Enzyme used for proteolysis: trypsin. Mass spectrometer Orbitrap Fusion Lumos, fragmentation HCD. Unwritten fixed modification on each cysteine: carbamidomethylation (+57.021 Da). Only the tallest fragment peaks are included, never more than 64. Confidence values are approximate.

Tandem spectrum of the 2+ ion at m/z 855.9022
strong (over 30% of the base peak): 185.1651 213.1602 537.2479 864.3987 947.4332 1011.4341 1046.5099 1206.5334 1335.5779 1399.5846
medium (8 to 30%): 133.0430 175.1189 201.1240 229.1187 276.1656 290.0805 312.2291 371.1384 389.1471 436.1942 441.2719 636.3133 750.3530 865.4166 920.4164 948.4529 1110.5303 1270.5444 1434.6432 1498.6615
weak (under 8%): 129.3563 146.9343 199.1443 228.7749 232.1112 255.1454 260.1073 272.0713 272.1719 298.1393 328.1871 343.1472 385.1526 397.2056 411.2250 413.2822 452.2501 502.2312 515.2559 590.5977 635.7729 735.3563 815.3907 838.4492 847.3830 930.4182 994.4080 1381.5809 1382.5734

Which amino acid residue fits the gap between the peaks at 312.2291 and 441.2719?
The gap is 129.0428, which matches glutamate (E), residue mass 129.0426.

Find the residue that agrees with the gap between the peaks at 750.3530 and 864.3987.
A difference of 114.0457 is observed; it matches asparagine (N), residue mass 114.0429.

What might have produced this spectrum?
#1 LVVECVM(ox)NNVTCTR: confident, 99%

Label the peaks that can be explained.
133.0430,imm C(cam)
175.1189,y1
185.1651,a2
199.1443,VV internal
201.1240,VT internal
213.1602,b2
229.1187,VE internal
232.1112,CV-CO internal
260.1073,CV internal
272.0713,EC-H2O internal
276.1656,y2
290.0805,EC internal
312.2291,b3
328.1871,VVE internal
371.1384,VEC-H2O internal
389.1471,VEC internal
436.1942,y3
441.2719,b4
537.2479,y4
635.7729,y10++
636.3133,y5
750.3530,y6
847.3830,precursor-NH3++
864.3987,y7
947.4332,y8-CH4SO
994.4080,y8-NH3
1011.4341,y8
1046.5099,y9-CH4SO
1206.5334,y10-CH4SO
1270.5444,y10
1335.5779,y11-CH4SO
1381.5809,y11-H2O
1382.5734,y11-NH3
1399.5846,y11
1434.6432,y12-CH4SO
1498.6615,y12

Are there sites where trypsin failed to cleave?
Count: 0.

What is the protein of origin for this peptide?
Fatty acid-binding protein 5 (FABP5, Q01469), residues 116 to 129.

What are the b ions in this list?
b2, b3 and b4.